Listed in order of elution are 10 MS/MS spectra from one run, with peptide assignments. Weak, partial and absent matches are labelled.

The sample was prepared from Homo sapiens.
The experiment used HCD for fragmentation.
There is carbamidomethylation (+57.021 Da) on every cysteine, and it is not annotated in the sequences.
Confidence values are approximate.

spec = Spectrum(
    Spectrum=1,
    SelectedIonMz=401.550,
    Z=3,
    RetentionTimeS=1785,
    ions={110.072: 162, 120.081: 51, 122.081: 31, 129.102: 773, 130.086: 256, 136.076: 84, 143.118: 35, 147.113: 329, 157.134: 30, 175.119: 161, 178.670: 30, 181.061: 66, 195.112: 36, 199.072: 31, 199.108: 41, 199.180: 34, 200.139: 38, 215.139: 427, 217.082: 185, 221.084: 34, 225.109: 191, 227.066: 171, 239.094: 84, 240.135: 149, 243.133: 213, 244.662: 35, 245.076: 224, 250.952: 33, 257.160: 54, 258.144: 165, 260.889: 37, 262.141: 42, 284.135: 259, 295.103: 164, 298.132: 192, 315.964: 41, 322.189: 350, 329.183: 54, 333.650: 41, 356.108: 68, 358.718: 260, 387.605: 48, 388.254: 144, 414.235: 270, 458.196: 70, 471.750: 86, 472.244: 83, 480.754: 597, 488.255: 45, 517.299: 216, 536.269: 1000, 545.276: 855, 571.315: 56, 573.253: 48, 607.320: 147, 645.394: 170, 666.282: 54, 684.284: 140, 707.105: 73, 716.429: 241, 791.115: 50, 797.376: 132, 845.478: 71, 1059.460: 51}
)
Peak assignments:
147.113	y(1)
388.254	y(3)
517.299	y(4)
645.394	y(5)
716.429	y(6)
358.718	y(6)^2
845.478	y(7)
480.754	y(8)^2
545.276	y(9)^2
243.133	b(2)
129.102	y(1)-18
130.086	y(1)-17
257.160	y(2)-18
258.144	y(2)-17
414.235	y(7)-18^2
471.750	y(8)-18^2
472.244	y(8)-17^2
536.269	y(9)-18^2
797.376	b(7)-18
215.139	a(2)
200.139	internal AK
217.082	internal ED-28
227.066	internal ED-18
245.076	internal ED
329.183	internal EAK
ID: LEDEAKELQK
P(correct): 90%
Explained intensity: 68%
Species: Homo sapiens

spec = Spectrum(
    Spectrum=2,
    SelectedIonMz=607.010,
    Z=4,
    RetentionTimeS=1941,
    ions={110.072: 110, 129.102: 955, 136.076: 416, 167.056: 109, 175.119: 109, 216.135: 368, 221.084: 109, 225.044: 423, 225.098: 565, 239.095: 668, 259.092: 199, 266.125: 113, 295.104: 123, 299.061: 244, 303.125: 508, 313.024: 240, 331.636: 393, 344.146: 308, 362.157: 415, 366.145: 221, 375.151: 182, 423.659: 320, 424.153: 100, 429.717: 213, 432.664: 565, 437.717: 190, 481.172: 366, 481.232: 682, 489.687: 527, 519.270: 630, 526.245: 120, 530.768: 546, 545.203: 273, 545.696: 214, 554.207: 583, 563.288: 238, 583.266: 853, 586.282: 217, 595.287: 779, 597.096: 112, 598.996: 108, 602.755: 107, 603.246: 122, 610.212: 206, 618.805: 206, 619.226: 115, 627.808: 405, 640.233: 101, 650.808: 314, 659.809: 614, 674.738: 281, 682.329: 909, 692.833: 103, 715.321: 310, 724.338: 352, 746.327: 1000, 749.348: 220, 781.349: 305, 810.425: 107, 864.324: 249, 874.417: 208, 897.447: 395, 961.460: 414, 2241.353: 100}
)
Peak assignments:
746.327	y(6)
874.417	y(7)
437.717	y(7)^2
961.460	y(8)
481.232	y(8)^2
530.768	y(9)^2
595.287	y(10)^2
659.809	y(11)^2
724.338	y(12)^2
781.349	y(13)^2
225.098	b(2)
362.157	b(3)
303.125	b(5)^2
331.636	b(6)^2
375.151	b(7)^2
864.324	b(8)
432.664	b(8)^2
489.687	b(9)^2
554.207	b(10)^2
682.329	y(6)-64
810.425	y(7)-64
563.288	y(10)-64^2
586.282	y(10)-18^2
627.808	y(11)-64^2
650.808	y(11)-18^2
715.321	y(12)-18^2
749.348	y(13)-64^2
344.146	b(3)-18
366.145	b(7)-18^2
423.659	b(8)-18^2
424.153	b(8)-17^2
481.172	b(9)-17^2
545.203	b(10)-18^2
545.696	b(10)-17^2
610.212	b(11)-17^2
674.738	b(12)-17^2
602.755	p-17^4
216.135	internal SK
259.092	internal EE
266.125	internal HQ
110.072	imm H
136.076	imm Y
ID: SHHQDGSDNEEEVSKRYGGFM[+15.9949]
P(correct): 95%
Explained intensity: 71%
Species: Homo sapiens

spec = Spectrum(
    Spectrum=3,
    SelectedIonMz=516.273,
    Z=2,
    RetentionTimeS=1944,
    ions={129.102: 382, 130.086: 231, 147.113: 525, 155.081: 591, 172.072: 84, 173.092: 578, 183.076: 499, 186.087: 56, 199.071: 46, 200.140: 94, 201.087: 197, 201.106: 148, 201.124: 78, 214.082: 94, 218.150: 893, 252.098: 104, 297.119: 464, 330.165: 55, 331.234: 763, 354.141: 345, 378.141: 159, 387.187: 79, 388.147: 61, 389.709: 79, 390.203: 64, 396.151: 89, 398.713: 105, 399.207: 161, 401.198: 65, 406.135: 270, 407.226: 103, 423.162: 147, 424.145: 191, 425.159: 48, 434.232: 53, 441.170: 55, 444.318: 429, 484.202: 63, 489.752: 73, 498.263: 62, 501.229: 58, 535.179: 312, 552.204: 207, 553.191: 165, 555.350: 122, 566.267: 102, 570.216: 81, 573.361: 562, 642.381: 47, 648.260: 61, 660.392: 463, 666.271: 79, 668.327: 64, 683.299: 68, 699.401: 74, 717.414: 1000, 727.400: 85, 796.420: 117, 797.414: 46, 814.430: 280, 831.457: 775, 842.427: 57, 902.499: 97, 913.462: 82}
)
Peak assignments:
147.113	y(1)
218.150	y(2)
331.234	y(3)
444.318	y(4)
573.361	y(5)
660.392	y(6)
717.414	y(7)
831.457	y(8)
902.499	y(9)
201.087	b(2)
129.102	y(1)-18
130.086	y(1)-17
200.140	y(2)-18
201.124	y(2)-17
555.350	y(5)-18
642.381	y(6)-18
699.401	y(7)-18
814.430	y(8)-17
407.226	y(8)-18^2
183.076	b(2)-18
297.119	b(3)-18
354.141	b(4)-18
441.170	b(5)-18
570.216	b(6)-18
683.299	b(7)-18
173.092	a(2)
172.072	internal NG
186.087	internal AN
330.165	internal SEI
387.187	internal GSEI
388.147	internal NGSE
ID: EANGSEILAK
P(correct): 99%
Explained intensity: 70%
Species: Homo sapiens

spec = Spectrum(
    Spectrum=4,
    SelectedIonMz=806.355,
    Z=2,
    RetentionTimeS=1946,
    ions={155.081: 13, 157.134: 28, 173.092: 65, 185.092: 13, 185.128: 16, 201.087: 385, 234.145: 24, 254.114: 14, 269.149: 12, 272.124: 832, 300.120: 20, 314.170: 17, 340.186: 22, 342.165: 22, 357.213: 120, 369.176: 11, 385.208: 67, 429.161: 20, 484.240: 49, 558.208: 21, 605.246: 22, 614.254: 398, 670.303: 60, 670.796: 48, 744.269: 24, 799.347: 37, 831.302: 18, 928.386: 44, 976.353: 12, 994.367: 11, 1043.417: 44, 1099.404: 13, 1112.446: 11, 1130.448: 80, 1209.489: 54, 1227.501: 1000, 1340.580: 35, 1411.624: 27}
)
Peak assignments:
234.145	y(2)
484.240	y(4)
670.303	y(6)
799.347	y(7)
928.386	y(8)
1043.417	y(9)
1130.448	y(10)
1227.501	y(11)
614.254	y(11)^2
1340.580	y(12)
670.796	y(12)^2
1411.624	y(13)
201.087	b(2)
272.124	b(3)
385.208	b(4)
1112.446	y(10)-18
1209.489	y(11)-18
605.246	y(11)-18^2
254.114	b(3)-18
173.092	a(2)
357.213	a(4)
157.134	internal AL-28
185.092	internal PS
185.128	internal AL
300.120	internal PSD
314.170	internal EAL
429.161	internal PSDE
558.208	internal PSDEE
ID: AEALPSDEEGESYSK
P(correct): 99%
Explained intensity: 96%
Species: Homo sapiens

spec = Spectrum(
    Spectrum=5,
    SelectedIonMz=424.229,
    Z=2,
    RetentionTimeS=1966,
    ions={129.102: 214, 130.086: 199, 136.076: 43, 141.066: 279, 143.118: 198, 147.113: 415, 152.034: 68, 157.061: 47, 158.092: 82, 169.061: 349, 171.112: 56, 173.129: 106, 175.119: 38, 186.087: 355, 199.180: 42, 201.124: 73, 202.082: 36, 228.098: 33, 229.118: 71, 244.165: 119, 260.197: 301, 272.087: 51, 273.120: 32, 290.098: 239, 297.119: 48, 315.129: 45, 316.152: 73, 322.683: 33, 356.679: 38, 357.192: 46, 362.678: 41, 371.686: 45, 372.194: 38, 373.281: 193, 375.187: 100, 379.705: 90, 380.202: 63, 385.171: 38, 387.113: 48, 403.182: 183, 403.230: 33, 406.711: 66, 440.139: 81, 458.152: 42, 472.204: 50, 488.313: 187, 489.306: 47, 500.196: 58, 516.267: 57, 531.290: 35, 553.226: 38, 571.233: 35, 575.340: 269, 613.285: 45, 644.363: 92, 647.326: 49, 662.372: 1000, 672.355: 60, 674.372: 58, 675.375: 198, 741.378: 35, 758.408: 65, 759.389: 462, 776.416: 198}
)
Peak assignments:
147.113	y(1)
260.197	y(2)
373.281	y(3)
488.313	y(4)
575.340	y(5)
662.372	y(6)
776.416	y(7)
186.087	b(2)
273.120	b(3)
129.102	y(1)-18
130.086	y(1)-17
644.363	y(6)-18
322.683	y(6)-18^2
758.408	y(7)-18
759.389	y(7)-17
379.705	y(7)-18^2
380.202	y(7)-17^2
169.061	b(2)-17
458.152	b(5)-17
571.233	b(6)-17
158.092	a(2)
201.124	internal DL-28
202.082	internal NS
229.118	internal DL
272.087	internal SSD-18
290.098	internal SSD
316.152	internal SDL
403.182	internal SSDL
ID: ANSSDLLK
P(correct): 99%
Explained intensity: 69%
Species: Homo sapiens

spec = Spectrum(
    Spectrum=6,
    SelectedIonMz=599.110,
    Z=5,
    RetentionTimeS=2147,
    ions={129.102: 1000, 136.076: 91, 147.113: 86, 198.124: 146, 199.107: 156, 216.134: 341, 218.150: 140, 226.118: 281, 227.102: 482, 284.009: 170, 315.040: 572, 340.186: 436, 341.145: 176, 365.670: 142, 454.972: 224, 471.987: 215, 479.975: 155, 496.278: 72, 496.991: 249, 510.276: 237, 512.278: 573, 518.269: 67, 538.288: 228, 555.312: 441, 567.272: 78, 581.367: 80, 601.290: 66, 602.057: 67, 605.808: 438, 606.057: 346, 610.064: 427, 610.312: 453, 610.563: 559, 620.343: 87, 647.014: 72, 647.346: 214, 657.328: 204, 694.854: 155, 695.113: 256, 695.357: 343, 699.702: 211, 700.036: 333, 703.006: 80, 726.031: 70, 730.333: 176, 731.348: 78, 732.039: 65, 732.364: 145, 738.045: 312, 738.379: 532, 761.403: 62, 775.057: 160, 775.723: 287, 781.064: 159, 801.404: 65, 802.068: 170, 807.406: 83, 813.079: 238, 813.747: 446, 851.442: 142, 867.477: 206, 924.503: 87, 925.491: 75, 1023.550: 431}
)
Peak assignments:
147.113	y(1)
218.150	y(2)
1023.550	y(9)
512.278	y(9)^2
647.014	y(17)^3
699.702	y(19)^3
738.045	y(20)^3
813.079	y(22)^3
216.134	b(2)
555.312	b(5)
732.364	b(20)^3
129.102	y(1)-18
198.124	b(2)-18
199.107	b(2)-17
538.288	b(5)-17
340.186	internal PEL
341.145	internal PQD
700.036	y(19)^3+i
738.379	y(20)^3+i
ID: SKPELPQDGTSTLRENSKPEESHLLAK
P(correct): 90%
Explained intensity: 40%
Species: Homo sapiens

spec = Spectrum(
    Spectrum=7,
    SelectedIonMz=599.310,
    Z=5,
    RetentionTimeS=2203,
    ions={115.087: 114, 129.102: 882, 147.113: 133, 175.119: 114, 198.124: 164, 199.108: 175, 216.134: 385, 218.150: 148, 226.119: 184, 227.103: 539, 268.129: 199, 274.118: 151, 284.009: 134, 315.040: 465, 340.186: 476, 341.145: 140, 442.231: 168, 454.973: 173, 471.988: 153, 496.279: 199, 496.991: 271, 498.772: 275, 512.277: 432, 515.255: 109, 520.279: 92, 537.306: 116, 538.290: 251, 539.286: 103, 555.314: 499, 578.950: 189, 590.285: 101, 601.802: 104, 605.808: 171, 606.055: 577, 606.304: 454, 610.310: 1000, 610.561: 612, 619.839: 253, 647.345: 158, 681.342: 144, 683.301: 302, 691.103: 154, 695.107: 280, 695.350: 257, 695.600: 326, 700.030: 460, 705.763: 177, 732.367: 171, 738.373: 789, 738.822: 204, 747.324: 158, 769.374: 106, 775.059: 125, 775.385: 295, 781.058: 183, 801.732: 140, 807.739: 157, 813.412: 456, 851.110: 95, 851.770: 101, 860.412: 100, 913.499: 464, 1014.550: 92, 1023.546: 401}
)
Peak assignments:
147.113	y(1)
218.150	y(2)
1023.546	y(9)
512.277	y(9)^2
619.839	y(11)^2
647.345	y(17)^3
700.030	y(19)^3
738.373	y(20)^3
781.058	y(21)^3
813.412	y(22)^3
851.110	y(23)^3
216.134	b(2)
442.231	b(4)
555.314	b(5)
129.102	y(1)-18
198.124	b(2)-18
199.108	b(2)-17
537.306	b(5)-18
538.290	b(5)-17
340.186	internal PEL
341.145	internal PQD
ID: SKPELPQDGTSTLREN[+0.9840]SKPEESHLLAK
P(correct): 65%
Runners-up: SKPELPQ[+0.9840]DGTSTLRENSKPEESHLLAK (prob. 20%)
Localization is not certain.
Species: Homo sapiens

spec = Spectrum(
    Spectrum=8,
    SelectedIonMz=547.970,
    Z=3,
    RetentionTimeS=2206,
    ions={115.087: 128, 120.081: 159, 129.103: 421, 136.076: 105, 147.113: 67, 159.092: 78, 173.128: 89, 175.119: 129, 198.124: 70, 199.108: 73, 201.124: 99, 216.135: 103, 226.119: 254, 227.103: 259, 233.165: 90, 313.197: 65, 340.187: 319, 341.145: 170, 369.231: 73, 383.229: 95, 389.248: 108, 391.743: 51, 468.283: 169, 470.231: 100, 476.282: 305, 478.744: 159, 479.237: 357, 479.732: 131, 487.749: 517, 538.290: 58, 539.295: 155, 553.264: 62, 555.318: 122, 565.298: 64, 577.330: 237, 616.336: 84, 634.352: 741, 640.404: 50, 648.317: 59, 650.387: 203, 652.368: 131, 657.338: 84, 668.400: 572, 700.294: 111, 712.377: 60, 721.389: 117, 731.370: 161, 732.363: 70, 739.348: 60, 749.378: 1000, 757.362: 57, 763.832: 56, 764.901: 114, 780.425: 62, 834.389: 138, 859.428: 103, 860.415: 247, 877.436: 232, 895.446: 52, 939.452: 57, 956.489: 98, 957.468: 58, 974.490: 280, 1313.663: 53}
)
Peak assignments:
175.119	y(1)
389.248	y(3)
476.282	y(4)
577.330	y(5)
634.352	y(6)
749.378	y(7)
877.436	y(8)
974.490	y(9)
487.749	y(9)^2
1313.663	y(12)
657.338	y(12)^2
721.389	y(13)^2
764.901	y(14)^2
201.124	b(2)
555.318	b(5)
668.400	b(6)
383.229	b(7)^2
616.336	y(6)-18
731.370	y(7)-18
859.428	y(8)-18
860.415	y(8)-17
957.468	y(9)-17
478.744	y(9)-18^2
479.237	y(9)-17^2
712.377	y(13)-18^2
538.290	b(5)-17
650.387	b(6)-18
173.128	a(2)
640.404	a(6)
198.124	internal PQ-28
199.108	internal PE-28
216.135	internal SK
226.119	internal PQ
227.103	internal PE
340.187	internal PEL
341.145	internal PQD
468.283	internal KPEL
565.298	internal PELPQ
ID: LSKPELPQDGTSTLR
P(correct): 90%
Explained intensity: 75%
Species: Homo sapiens

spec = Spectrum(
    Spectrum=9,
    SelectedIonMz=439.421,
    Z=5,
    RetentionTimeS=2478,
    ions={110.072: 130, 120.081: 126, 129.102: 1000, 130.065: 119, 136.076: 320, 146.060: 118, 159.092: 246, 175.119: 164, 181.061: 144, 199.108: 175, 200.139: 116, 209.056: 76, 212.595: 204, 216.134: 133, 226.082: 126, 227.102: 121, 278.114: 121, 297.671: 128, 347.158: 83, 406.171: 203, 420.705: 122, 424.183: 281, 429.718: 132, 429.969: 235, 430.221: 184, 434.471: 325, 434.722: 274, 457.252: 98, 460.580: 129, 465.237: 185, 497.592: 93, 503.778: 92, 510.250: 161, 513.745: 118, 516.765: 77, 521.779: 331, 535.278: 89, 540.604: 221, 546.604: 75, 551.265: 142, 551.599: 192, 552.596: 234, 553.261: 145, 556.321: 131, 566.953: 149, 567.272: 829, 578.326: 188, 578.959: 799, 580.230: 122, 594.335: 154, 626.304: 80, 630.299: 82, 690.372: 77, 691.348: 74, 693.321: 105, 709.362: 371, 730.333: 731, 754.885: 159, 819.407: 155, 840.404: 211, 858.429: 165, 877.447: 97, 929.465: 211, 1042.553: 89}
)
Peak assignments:
730.333	y(6)
858.429	y(7)
429.718	y(7)^2
929.465	y(8)
465.237	y(8)^2
1042.553	y(9)
521.779	y(9)^2
578.326	y(10)^2
690.372	y(12)^2
460.580	y(12)^3
754.885	y(13)^2
819.407	y(14)^2
546.604	y(14)^3
578.959	y(15)^3
226.082	b(2)-18
278.114	internal YGG
693.321	internal PEESHL
110.072	imm H
120.081	imm F
136.076	imm Y
ID: ENSKPEESHLLAKRYGGFM
P(correct): 98%
Explained intensity: 34%
Species: Homo sapiens

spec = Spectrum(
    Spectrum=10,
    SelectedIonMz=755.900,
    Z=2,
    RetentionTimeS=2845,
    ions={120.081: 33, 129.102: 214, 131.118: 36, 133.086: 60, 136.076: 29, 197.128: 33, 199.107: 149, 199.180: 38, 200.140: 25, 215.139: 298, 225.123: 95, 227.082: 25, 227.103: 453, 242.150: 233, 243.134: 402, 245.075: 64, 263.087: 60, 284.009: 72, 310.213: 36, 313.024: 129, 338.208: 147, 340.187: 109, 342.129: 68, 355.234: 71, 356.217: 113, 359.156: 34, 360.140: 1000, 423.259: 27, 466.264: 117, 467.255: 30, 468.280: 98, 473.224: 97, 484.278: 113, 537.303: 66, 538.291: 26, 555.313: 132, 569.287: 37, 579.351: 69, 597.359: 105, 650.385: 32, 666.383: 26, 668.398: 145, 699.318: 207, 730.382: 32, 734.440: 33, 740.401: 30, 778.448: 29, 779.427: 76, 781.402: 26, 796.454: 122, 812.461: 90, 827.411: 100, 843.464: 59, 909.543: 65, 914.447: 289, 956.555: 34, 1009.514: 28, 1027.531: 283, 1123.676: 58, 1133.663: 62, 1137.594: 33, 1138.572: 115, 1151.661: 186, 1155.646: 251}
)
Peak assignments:
263.087	y(2)
360.140	y(3)
473.224	y(4)
699.318	y(6)
827.411	y(7)
914.447	y(8)
1027.531	y(9)
243.134	b(2)
356.217	b(3)
484.278	b(4)
597.359	b(5)
909.543	b(8)
1151.661	b(10)
245.075	y(2)-18
342.129	y(3)-18
1009.514	y(9)-18
1138.572	y(10)-17
569.287	y(10)-18^2
225.123	b(2)-18
338.208	b(3)-18
466.264	b(4)-18
467.255	b(4)-17
579.351	b(5)-18
666.383	b(6)-18
1133.663	b(10)-18
215.139	a(2)
1123.676	a(10)
199.107	internal PE-28
227.103	internal PE
242.150	internal LQ
340.187	internal PEL
355.234	internal LLQ
468.280	internal KPEL
ID: ELLQLSKPELPQ[+0.9840]D
P(correct): 90%
Explained intensity: 73%
Species: Homo sapiens